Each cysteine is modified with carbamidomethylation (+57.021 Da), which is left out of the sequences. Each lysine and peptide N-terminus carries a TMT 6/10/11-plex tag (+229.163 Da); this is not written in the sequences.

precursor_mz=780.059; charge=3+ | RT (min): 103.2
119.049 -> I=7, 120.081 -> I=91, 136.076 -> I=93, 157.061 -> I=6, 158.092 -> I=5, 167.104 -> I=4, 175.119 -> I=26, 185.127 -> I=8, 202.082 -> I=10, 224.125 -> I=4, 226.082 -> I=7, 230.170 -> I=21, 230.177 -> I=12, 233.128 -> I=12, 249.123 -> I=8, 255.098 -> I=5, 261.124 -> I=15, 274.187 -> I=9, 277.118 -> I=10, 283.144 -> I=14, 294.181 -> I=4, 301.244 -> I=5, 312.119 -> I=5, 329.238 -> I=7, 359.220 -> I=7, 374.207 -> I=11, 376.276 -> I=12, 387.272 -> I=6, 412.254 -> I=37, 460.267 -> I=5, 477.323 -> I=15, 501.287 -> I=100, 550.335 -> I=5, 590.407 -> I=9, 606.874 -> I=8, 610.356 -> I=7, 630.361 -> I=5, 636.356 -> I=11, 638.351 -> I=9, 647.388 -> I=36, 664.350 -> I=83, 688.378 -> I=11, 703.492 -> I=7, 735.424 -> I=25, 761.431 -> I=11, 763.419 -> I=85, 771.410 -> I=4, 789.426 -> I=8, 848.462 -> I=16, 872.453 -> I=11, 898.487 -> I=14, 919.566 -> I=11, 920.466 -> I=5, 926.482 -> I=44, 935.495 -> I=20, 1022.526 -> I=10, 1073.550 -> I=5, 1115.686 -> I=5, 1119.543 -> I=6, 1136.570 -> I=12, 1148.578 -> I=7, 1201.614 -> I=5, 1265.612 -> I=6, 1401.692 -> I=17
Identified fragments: 120.081 [Imm-F] | 136.076 [Imm-Y] | 158.092 [y1-NH3] | 175.119 [y1] | 202.082 [NS internal] | 230.170 [whole tag] | 233.128 [PY-CO internal] | 249.123 [FE-CO internal] | 261.124 [PY internal] | 274.187 [y2] | 277.118 [FE internal] | 301.244 [a1] | 329.238 [b1] | 374.207 [PYL internal] | 387.272 [y3] | 501.287 [b3] | 550.335 [y4] | 630.361 [y5-NH3] | 636.356 [a4] | 647.388 [y5] | 664.350 [b4] | 735.424 [a5] | 761.431 [y6] | 763.419 [b5] | 848.462 [y7] | 898.487 [a6] | 926.482 [b6] | 935.495 [y8] | 1022.526 [y9] | 1073.550 [b7] | 1119.543 [y10-NH3] | 1136.570 [y10] | 1265.612 [y11]
Suggested sequence: VGDYVYFENSSSNPYLVR - 99%
Mods: only the fixed ones
Monoisotopic mass: 2337.1480 Da
Share of listed intensity explained: 75%
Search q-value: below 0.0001
Protein match: Metastasis-associated protein MTA2 (MTA2, O94776)
Protein positions: 8-25
Residues whose order the peaks leave open: G2-D3

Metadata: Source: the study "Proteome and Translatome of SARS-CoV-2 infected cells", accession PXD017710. The sample material stems from Homo sapiens. Experimental condition: run type: fraction series; material: cells; fraction: 3. Protease used: trypsin. Instrument = Q Exactive HF; fragmentation = HCD.